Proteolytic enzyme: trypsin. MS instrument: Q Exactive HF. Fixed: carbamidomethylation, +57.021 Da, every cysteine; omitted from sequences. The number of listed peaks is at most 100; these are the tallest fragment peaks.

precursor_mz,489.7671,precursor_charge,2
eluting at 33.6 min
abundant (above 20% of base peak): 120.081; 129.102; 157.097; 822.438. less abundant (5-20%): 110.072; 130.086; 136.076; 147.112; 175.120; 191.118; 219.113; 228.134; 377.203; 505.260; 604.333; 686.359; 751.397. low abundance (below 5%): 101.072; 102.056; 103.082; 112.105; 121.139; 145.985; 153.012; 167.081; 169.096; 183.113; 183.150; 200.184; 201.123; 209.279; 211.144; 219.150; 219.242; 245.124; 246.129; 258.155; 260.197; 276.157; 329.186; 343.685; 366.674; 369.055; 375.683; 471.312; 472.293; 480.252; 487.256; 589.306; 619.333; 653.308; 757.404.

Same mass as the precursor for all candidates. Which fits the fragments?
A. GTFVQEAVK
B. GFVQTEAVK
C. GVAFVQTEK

Selected: C, GVAFVQTEK. Matched b and y ions per candidate: 1 for A, 1 for B and 9 for C.

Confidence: confident, 99%
Peak annotations:
| m/z | ion |
|---|---|
| 147.112 | y1 |
| 276.157 | y2 |
| 377.203 | y3 |
| 505.260 | y4 |
| 604.333 | y5 |
| 751.397 | y6 |
| 822.438 | y7 |
| 157.097 | b2 |
| 228.134 | b3 |
| 130.086 | y1-NH3 |
| 487.256 | y4-H2O |
| 686.359 | b7-NH3 |
| 129.102 | a2 |
| 191.118 | int AF-CO |
| 219.113 | int AF |
| 101.072 | imm(Q) |
| 102.056 | imm(E) |
| 120.081 | imm(F) |